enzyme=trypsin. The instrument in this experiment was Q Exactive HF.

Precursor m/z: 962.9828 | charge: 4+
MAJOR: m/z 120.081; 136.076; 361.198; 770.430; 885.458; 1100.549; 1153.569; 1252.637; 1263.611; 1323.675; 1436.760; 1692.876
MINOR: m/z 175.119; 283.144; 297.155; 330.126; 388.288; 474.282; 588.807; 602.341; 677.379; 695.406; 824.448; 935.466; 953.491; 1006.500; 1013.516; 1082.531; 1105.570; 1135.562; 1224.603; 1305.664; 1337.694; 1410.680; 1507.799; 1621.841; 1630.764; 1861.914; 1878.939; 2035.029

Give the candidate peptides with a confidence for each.
- FDK[+304.2071]EEEAVAIANAADVGLAGYFYSQDPAQIWR, 99%

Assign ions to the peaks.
[(175.119, "y1"), (361.198, "y2"), (474.282, "y3"), (602.341, "y4"), (770.430, "y6"), (885.458, "y7"), (1013.516, "y8"), (1100.549, "y9"), (1263.611, "y10"), (1410.680, "y11"), (1630.764, "y13"), (695.406, "b3"), (824.448, "b4"), (953.491, "b5"), (1082.531, "b6"), (1153.569, "b7"), (1252.637, "b8"), (1323.675, "b9"), (1436.760, "b10"), (1507.799, "b11"), (1621.841, "b12"), (1692.876, "b13"), (1878.939, "b15"), (2035.029, "b17"), (1135.562, "b7-H2O"), (1305.664, "b9-H2O"), (1861.914, "b15-NH3"), (297.155, "int PAQ"), (677.379, "int DK[+304.2071]E"), (120.081, "immonium F"), (136.076, "immonium Y")]